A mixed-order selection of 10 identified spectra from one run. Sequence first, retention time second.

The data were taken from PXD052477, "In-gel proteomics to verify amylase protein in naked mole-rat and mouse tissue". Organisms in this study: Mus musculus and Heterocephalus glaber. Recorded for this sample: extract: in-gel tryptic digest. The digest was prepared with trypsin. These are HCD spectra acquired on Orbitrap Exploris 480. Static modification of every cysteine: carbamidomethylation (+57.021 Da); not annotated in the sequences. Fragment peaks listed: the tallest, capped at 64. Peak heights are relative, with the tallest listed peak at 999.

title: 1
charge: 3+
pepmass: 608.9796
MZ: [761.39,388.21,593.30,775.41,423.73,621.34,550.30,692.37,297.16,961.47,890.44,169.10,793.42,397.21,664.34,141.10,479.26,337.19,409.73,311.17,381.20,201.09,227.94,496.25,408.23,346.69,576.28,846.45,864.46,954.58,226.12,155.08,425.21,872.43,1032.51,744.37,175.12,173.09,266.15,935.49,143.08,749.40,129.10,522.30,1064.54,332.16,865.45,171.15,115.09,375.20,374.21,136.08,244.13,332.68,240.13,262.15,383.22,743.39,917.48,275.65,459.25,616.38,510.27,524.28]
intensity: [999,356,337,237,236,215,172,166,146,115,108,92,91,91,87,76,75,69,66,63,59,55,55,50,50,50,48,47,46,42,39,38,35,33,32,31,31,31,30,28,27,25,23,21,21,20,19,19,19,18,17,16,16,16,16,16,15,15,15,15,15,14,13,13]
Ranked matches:
1) PPAAAAAAATAAEPAPAYSR [99%]
Annotation: 761.39 = y7 | 593.30 = y5 | 775.41 = b10-18 | 621.34 = b8 | 550.30 = b7 | 692.37 = b9 | 297.16 = y5(2+) | 961.47 = y9 | 890.44 = y8 | 169.10 = int(PA) | 793.42 = b10 | 664.34 = y6 | 141.10 = int(PA-28) | 479.26 = b6 | 337.19 = b4 | 311.17 = int(PAAA) | 381.20 = y7(2+) | 201.09 = int(AE) | 496.25 = y4 | 576.28 = y5-17 | 846.45 = b11-18 | 864.46 = b11 | 226.12 = int(AAT-18) | 155.08 = int(AT-18) | 425.21 = y3 | 872.43 = y8-18 | 1032.51 = y10 | 744.37 = y7-17 | 175.12 = y1 | 173.09 = int(AT) | 266.15 = b3 | 935.49 = b12 | 143.08 = int(AA) | 522.30 = a7 | 1064.54 = b13 | 332.16 = int(PAY) | 115.09 = int(AA-28) | 136.08 = immonium Y | 244.13 = int(AAT) | 332.68 = y6(2+) | 240.13 = int(PAA) | 262.15 = y2 | 743.39 = y7-18
RT: 40.0 min

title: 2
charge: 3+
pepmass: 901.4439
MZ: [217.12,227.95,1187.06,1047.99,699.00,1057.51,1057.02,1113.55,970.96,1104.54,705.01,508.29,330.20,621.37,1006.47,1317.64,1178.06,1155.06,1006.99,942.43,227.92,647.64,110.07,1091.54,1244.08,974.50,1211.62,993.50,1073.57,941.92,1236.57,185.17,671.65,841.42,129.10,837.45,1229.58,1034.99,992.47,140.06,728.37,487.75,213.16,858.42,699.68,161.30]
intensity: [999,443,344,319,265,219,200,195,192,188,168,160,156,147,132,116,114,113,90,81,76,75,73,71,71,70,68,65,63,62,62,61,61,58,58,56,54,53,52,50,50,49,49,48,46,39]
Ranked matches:
1) VISHAISEHVEDAGVHSGDATLM[Oxidation]LPT [99%]
Annotation: 217.12 = y2 | 1187.06 = b23(2+) | 1047.99 = b21-18(2+) | 1057.02 = b21(2+) | 1113.55 = b22(2+) | 970.96 = b19(2+) | 1104.54 = b22-18(2+) | 508.29 = b5 | 330.20 = y3 | 621.37 = b6 | 1006.47 = b20(2+) | 1317.64 = b12 | 1178.06 = b23-18(2+) | 110.07 = immonium H | 974.50 = b9 | 1073.57 = b10 | 1236.57 = y24-18(2+) | 185.17 = a2 | 841.42 = b16(2+) | 837.45 = b8 | 487.75 = b9(2+) | 213.16 = b2
RT: 39.7 min

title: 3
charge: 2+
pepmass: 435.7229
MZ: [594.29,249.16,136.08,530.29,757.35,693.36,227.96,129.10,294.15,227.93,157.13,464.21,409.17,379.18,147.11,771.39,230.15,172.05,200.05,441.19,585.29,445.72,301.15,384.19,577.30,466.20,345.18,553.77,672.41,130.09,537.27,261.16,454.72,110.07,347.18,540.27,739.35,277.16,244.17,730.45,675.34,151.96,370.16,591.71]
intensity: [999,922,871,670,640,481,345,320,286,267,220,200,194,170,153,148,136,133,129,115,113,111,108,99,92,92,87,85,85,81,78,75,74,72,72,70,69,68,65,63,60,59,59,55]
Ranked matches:
1) LYGKDM[Oxidation]K [99%]
Annotation: 594.29 = y5 | 249.16 = a2 | 136.08 = immonium Y | 530.29 = y5-64 | 757.35 = y6 | 693.36 = y6-64 | 129.10 = y1-18 | 294.15 = y2 | 464.21 = int(YGKD) | 409.17 = y3 | 379.18 = y6(2+) | 147.11 = y1 | 230.15 = y2-64 | 577.30 = b5 | 130.09 = y1-17 | 537.27 = y4 | 347.18 = y6-64(2+) | 739.35 = y6-18 | 277.16 = b2
RT: 18.6 min

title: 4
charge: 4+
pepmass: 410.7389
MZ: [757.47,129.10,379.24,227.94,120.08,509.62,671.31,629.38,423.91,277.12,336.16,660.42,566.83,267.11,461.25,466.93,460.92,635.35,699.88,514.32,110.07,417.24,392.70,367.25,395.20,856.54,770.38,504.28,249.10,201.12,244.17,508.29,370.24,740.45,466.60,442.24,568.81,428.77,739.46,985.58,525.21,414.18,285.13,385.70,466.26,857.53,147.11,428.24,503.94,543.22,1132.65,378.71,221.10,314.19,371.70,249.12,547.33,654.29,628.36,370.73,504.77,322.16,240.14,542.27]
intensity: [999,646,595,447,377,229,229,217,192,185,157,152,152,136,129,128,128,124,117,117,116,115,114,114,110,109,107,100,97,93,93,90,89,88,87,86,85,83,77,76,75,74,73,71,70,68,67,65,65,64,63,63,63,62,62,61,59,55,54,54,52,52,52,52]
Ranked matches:
1) LKEHFQ[Deamidated]VPLRFPK [99%]
Annotation: 757.47 = y6 | 129.10 = y1-18 | 379.24 = y6(2+) | 120.08 = immonium F | 509.62 = y12(3+) | 423.91 = y10(3+) | 277.12 = int(FQ[Deamidated]) | 660.42 = y5 | 566.83 = y9(2+) | 267.11 = int(EH) | 466.93 = y11(3+) | 635.35 = y10(2+) | 699.88 = y11(2+) | 514.32 = int(PLRF) | 110.07 = immonium H | 417.24 = b10(3+) | 392.70 = b6(2+) | 367.25 = int(PLR) | 395.20 = int(KEH) | 856.54 = y7 | 249.10 = int(EH-18) | 244.17 = y2 | 508.29 = b4 | 740.45 = y6-17 | 466.60 = b11(3+) isotope | 442.24 = b7(2+) | 428.77 = y7(2+) | 985.58 = y8 | 414.18 = int(EHF) | 285.13 = int(HF) | 466.26 = b11(3+) | 147.11 = y1 | 543.22 = int(EHFQ[Deamidated]) | 1132.65 = y9 | 249.12 = int(FQ[Deamidated]-28) | 547.33 = y4 | 370.73 = y6-17(2+) | 542.27 = int(KEHF)
RT: 39.9 min

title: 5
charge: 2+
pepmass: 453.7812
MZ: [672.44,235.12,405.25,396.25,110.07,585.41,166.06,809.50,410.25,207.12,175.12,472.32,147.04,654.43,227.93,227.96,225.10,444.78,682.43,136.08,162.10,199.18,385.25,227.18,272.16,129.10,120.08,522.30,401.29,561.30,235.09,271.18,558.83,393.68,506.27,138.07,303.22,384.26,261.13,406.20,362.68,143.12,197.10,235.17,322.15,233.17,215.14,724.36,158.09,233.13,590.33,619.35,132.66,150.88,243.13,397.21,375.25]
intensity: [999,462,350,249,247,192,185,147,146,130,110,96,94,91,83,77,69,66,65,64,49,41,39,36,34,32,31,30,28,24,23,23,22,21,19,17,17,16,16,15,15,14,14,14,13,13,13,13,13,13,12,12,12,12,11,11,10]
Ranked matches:
1) PHSLALIR [99%]
Annotation: 672.44 = y6 | 235.12 = b2 | 405.25 = y7(2+) | 396.25 = y7-18(2+) | 110.07 = immonium H | 585.41 = y5 | 809.50 = y7 | 207.12 = a2 | 175.12 = y1 | 472.32 = y4 | 654.43 = y6-18 | 225.10 = int(HS) | 444.78 = precursor-18(2+) | 199.18 = int(LI-28) | 385.25 = int(SLAL) | 227.18 = int(LI) | 272.16 = int(SLA) | 401.29 = y3 | 271.18 = y2-17 | 506.27 = b5 | 384.26 = y3-17 | 197.10 = int(HS-28) | 322.15 = b3 | 158.09 = y1-17 | 619.35 = b6
RT: 37.9 min

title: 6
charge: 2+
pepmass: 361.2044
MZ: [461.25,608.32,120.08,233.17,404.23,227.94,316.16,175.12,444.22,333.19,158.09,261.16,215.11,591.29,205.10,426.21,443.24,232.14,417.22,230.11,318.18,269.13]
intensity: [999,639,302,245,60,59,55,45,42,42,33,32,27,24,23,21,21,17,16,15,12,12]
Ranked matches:
1) IFGATGR [99%]
Annotation: 461.25 = y5 | 608.32 = y6 | 120.08 = immonium F | 233.17 = a2 | 404.23 = y4 | 316.16 = y3-17 | 175.12 = y1 | 444.22 = y5-17 | 333.19 = y3 | 158.09 = y1-17 | 261.16 = b2 | 215.11 = y2-17 | 591.29 = y6-17 | 205.10 = int(FG) | 443.24 = y5-18 | 232.14 = y2 | 230.11 = int(GAT) | 318.18 = b3
RT: 38.5 min

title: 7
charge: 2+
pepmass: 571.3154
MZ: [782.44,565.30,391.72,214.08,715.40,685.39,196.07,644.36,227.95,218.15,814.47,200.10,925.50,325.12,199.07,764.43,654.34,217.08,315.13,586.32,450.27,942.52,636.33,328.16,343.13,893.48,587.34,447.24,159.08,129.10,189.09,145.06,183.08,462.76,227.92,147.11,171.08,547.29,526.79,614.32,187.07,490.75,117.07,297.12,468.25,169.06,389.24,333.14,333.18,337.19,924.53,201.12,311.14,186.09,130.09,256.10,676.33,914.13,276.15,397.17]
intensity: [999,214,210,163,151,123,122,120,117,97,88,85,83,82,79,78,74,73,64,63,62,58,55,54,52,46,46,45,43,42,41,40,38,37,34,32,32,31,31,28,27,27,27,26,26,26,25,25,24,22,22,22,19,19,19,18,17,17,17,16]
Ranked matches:
1) AQQVAGPTLQ[Deamidated]K [99%]
Annotation: 715.40 = y7 | 644.36 = y6 | 814.47 = y8 | 200.10 = b2 | 925.50 = y9-17 | 942.52 = y9 | 328.16 = b3 | 587.34 = y5 | 129.10 = y1-18 | 183.08 = b2-17 | 462.76 = y9-18(2+) | 147.11 = y1 | 526.79 = y10-18(2+) | 389.24 = y3 | 311.14 = b3-17 | 130.09 = y1-17 | 276.15 = y2
RT: 22.8 min

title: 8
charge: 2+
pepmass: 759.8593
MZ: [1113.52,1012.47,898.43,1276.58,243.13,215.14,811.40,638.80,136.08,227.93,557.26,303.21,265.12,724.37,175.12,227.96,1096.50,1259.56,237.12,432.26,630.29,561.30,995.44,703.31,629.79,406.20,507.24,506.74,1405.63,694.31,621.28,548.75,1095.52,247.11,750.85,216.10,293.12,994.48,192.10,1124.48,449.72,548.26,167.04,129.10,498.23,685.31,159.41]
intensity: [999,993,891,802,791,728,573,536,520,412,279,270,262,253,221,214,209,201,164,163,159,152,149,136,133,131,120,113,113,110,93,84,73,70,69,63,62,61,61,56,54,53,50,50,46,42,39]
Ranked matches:
1) LEYTNSSYEEKR [99%]
Annotation: 1113.52 = y9 | 1012.47 = y8 | 898.43 = y7 | 1276.58 = y10 | 243.13 = b2 | 215.14 = a2 | 811.40 = y6 | 638.80 = y10(2+) | 136.08 = immonium Y | 557.26 = y9(2+) | 303.21 = y2 | 265.12 = int(YT) | 724.37 = y5 | 175.12 = y1 | 1096.50 = y9-17 | 1259.56 = y10-17 | 237.12 = int(YT-28) | 432.26 = y3 | 630.29 = y10-17(2+) | 561.30 = y4 | 995.44 = y8-17 | 703.31 = y11(2+) | 629.79 = y10-18(2+) | 406.20 = b3 | 507.24 = b4 | 506.74 = y8(2+) | 1405.63 = y11 | 694.31 = y11-18(2+) | 621.28 = b5 | 548.75 = y9-17(2+) | 1095.52 = y9-18 | 247.11 = int(YT-18) | 750.85 = precursor-18(2+) | 216.10 = int(TN) | 293.12 = int(EY) | 449.72 = y7(2+) | 548.26 = y9-18(2+) | 498.23 = y8-17(2+)
RT: 35.1 min

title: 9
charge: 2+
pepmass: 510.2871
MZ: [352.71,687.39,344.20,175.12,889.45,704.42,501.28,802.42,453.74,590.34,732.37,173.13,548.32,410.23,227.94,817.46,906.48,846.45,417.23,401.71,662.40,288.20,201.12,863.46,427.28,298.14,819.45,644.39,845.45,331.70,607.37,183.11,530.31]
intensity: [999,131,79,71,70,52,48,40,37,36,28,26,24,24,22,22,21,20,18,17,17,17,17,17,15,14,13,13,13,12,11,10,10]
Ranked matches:
1) LSDPYRLR [99%]
Annotation: 352.71 = y5(2+) | 687.39 = y5-17 | 344.20 = y5-17(2+) | 175.12 = y1 | 889.45 = y7-17 | 704.42 = y5 | 501.28 = precursor-18(2+) | 802.42 = y6-17 | 453.74 = y7(2+) | 590.34 = y4-17 | 732.37 = b6 | 173.13 = a2 | 410.23 = y6(2+) | 817.46 = a7 | 906.48 = y7 | 417.23 = int(PYR) | 401.71 = y6-17(2+) | 288.20 = y2 | 201.12 = b2 | 427.28 = y3-17 | 298.14 = b3-18 | 819.45 = y6 | 845.45 = b7 | 607.37 = y4 | 183.11 = b2-18 | 530.31 = int(PYRL)
RT: 32.3 min

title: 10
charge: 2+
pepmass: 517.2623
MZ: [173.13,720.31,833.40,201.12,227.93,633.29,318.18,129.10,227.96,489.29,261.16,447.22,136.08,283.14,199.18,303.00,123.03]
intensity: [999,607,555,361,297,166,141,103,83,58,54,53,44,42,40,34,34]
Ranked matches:
1) SLLSN[Deamidated]AEGNK [95%]
Annotation: 173.13 = a2 | 720.31 = y7 | 833.40 = y8 | 201.12 = b2 | 633.29 = y6 | 318.18 = y3 | 129.10 = y1-18 | 261.16 = y2 | 447.22 = y4
RT: 28.6 min